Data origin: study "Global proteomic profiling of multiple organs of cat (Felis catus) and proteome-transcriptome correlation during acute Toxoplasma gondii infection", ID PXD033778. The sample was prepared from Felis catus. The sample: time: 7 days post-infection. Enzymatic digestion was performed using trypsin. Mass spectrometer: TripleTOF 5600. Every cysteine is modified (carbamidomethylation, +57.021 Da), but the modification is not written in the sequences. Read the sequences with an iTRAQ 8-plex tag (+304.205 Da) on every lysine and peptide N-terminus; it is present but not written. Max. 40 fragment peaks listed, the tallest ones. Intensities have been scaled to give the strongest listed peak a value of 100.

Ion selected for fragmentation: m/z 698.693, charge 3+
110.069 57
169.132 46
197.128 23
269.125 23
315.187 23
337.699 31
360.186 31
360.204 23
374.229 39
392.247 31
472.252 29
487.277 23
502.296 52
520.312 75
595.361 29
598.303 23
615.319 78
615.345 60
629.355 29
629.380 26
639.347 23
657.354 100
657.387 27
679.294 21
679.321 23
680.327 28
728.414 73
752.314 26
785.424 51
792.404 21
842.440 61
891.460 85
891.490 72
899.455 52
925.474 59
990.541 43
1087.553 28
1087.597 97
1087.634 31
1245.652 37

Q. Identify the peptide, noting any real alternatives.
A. SQHQGTPVYLGATAGM(ox)R
Probability correct: 99%

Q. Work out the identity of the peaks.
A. 679.321 = y_7, 792.404 = y_8, 392.247 = b_1, 520.312 = b_2, 657.354 = b_3, 785.424 = b_4, 842.440 = b_5, 472.252 = b_6 2+, 615.319 = y_7-CH4SO, 990.541 = y_10-CH4SO, 1087.597 = y_11-CH4SO, 502.296 = b_2-H2O, 639.347 = b_3-H2O, 925.474 = b_6-H2O, 629.355 = a_3, 110.069 = H immonium

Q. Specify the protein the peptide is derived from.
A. Ectonucleoside triphosphate diphosphohydrolase 1 (ENTPD1, A0ABI7WXF9), residues 173 to 189.